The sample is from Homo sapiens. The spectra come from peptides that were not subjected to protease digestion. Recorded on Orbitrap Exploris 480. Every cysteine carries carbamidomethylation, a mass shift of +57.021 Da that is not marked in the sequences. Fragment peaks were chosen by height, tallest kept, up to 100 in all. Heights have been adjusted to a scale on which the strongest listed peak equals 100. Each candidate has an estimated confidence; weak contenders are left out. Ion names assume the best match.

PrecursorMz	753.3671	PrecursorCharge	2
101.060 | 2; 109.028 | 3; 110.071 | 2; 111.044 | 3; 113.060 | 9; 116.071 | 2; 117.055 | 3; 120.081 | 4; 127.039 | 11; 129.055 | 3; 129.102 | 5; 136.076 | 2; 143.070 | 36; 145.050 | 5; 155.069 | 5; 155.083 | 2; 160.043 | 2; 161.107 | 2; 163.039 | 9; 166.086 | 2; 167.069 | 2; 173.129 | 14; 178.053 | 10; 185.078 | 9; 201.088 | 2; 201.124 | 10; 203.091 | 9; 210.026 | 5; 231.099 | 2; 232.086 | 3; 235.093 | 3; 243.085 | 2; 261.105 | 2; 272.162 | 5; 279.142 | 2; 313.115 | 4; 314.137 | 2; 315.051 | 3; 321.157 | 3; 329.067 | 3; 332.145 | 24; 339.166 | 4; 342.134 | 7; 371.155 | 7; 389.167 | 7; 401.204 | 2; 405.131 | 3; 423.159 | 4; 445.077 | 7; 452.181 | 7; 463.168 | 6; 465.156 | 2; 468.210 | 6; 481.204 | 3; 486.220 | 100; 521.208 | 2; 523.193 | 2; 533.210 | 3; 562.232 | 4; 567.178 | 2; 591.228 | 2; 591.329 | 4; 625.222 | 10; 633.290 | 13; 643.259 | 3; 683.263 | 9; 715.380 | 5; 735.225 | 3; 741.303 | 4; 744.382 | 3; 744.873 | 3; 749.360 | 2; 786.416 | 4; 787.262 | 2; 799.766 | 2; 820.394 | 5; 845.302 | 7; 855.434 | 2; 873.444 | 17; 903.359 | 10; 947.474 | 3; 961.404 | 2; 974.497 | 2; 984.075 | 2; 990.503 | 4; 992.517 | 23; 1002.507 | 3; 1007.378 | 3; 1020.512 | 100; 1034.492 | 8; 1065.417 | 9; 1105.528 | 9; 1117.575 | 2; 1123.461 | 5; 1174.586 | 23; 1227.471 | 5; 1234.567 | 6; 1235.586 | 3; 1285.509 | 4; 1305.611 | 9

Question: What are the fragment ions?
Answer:
F immonium	120.081
internal PG	155.083
a2	173.129
internal AE	201.088
b2	201.124
y2	235.093
b3	272.162
y3-H2O	314.137
y3	332.145
internal PGPS	339.166
y4-H2O	371.155
y4	389.167
b4	401.204
y5-H2O	468.210
y5	486.220
y6	633.290
b7	715.380
b8	786.416
b9-H2O	855.434
b9	873.444
a10	992.517
b10-H2O	1002.507
b10	1020.512
y10	1034.492
y11	1105.528
b11	1117.575
b12	1174.586
y12	1234.567
y13	1305.611

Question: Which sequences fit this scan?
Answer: SLAEASRASFPGPSE 99%

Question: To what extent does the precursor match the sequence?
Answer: The computed m/z is 753.3652; the error is therefore +2.6 ppm.

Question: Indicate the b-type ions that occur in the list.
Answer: b2, b3, b4, b7, b8, b9, b10, b11 and b12.